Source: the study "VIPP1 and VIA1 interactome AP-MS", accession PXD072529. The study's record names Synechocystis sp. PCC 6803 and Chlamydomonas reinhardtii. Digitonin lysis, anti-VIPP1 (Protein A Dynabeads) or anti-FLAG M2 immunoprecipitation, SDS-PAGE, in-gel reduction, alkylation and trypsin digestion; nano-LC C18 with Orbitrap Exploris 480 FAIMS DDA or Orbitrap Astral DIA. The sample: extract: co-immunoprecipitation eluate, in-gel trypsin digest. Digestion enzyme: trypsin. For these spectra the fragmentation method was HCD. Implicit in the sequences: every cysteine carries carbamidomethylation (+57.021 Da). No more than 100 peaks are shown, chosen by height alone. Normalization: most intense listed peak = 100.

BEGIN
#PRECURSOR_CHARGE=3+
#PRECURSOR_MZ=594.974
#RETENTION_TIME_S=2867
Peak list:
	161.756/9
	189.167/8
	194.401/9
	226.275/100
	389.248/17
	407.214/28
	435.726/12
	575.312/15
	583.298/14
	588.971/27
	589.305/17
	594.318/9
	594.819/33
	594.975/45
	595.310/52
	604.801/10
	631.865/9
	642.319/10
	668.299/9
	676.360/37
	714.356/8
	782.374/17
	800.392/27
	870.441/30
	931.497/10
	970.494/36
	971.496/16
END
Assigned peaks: 389.248 is y3 +TLR, 575.312 is y5 +AD, 676.360 is y6 +T, 407.214 is y7^2+ +H, 870.441 is y8 +G, 435.726 is y8^2+, 642.319 is b6, 800.392 is b8 +AS, 970.494 is b10 +LG, 604.801 is b12^2+ +HT, 782.374 is b8-H2O, 588.971 is precursor-H2O^3+, 594.975 is precursor^3+, 589.305 is precursor-H2O^3+ iso1, 595.310 is precursor^3+ iso1, 971.496 is b10 iso1
Likeliest peptide: RVDEAAASLGHTADTLR (high, 90%)
Mods: none | Theoretical neutral mass: 1781.9020 Da | Backbone bonds with an ion: 7 of 16 | Neutral mass: 1781.900 Da